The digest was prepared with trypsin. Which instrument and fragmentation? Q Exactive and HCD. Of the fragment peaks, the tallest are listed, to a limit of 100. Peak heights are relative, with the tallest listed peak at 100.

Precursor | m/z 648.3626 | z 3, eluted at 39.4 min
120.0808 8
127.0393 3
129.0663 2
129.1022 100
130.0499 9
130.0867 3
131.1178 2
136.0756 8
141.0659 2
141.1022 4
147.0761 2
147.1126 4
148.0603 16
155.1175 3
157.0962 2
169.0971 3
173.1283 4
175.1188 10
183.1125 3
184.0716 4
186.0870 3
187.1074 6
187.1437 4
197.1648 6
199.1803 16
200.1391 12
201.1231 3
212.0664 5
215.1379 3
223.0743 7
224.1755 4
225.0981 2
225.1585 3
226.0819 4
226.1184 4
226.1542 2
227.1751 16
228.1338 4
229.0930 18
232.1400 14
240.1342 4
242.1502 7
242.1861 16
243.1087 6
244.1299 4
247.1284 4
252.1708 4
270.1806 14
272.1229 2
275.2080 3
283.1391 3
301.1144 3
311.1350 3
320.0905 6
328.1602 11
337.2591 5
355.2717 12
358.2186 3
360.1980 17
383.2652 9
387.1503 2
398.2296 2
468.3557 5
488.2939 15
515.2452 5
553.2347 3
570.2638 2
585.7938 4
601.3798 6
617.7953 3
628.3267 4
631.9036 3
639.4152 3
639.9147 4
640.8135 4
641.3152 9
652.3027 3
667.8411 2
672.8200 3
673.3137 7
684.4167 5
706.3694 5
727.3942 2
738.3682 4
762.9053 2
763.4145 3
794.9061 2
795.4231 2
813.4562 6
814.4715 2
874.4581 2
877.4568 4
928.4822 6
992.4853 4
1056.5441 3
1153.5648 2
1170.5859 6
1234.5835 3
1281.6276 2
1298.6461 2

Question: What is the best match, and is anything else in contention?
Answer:
1) IKLLIQNQDEM(ox)IKQGR (confidence 0.98)

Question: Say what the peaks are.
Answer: 175.1188 = y1 | 224.1755 = b2-H2O | 225.1585 = b2-NH3 | 232.1400 = y2 | 242.1861 = b2 | 337.2591 = b3-H2O | 355.2717 = b3 | 360.1980 = y3 | 468.3557 = b4 | 488.2939 = y4 | 585.7938 = y10-CH4SO++ | 601.3798 = y5 | 617.7953 = y10++ | 672.8200 = y11-H2O++ | 673.3137 = y11-NH3++ | 684.4167 = y6-CH4SO | 706.3694 = y12-CH4SO++ | 738.3682 = y12++ | 762.9053 = y13-CH4SO++ | 794.9061 = y13++ | 813.4562 = y7-CH4SO | 877.4568 = y7 | 928.4822 = y8-CH4SO | 992.4853 = y8 | 1056.5441 = y9-CH4SO | 1170.5859 = y10-CH4SO | 1234.5835 = y10 | 1298.6461 = y11-CH4SO

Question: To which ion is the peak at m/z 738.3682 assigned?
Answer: Ion y12++ is the peak at m/z 738.3682: the last 12 residues (IQNQDEMIKQGR), charge 2+.